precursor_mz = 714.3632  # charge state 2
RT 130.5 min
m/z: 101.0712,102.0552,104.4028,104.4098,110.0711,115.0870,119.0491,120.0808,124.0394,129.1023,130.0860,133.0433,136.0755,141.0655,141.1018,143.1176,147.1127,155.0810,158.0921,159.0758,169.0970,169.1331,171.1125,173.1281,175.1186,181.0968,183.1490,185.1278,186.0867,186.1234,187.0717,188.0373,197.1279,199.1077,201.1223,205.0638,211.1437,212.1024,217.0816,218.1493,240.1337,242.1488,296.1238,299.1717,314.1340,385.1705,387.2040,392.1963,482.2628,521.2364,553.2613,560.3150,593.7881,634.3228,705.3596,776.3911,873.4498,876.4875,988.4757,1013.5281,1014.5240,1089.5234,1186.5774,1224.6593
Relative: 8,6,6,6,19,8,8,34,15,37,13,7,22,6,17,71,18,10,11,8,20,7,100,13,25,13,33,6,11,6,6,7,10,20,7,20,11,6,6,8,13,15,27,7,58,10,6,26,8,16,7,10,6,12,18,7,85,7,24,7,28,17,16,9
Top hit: GLAPTDPAALEC(pam)AK (very likely, 90%)
PTMs: propionamide on C12 | Precursor error: -0.5 ppm | Matched intensity: 64% | Backbone bonds with an ion: 12 of 13 | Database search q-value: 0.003 | Protein's organism: Bordetella bronchiseptica | Measured neutral mass: 1426.712 Da
Fragment ions: imm(E) at 102.0552 | y_1-H2O at 129.1023 | y_1-NH3 at 130.0860 | internal AP-CO at 141.1018 | a_2 at 143.1176 | y_1 at 147.1127 | internal AP at 169.0970 | b_2 at 171.1125 | internal PT-H2O at 181.0968 | internal LA at 185.1278 | internal PT at 199.1077 | y_2-NH3 at 201.1223 | internal TD at 217.0816 | y_2 at 218.1493 | internal PAA at 240.1337 | b_3 at 242.1488 | internal PTD-H2O at 296.1238 | internal PTD at 314.1340 | internal APTD at 385.1705 | y_3 at 392.1963 | internal PAALE at 482.2628 | y_4 at 521.2364 | internal PTDPAA at 553.2613 | y_11 2+ at 593.7881 | y_5 at 634.3228 | y_6 at 705.3596 | y_7 at 776.3911 | y_8 at 873.4498 | y_9 at 988.4757 | y_10 at 1089.5234 | y_11 at 1186.5774

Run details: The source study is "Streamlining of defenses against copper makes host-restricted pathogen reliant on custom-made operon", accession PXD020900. This one is from Bordetella bronchiseptica. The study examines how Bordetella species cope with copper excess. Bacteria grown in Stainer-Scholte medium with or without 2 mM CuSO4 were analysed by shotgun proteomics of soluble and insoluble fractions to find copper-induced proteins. Sample conditions: material: cells; medium: Stainer-Scholte medium. The sample was digested using trypsin. The data come from Q Exactive.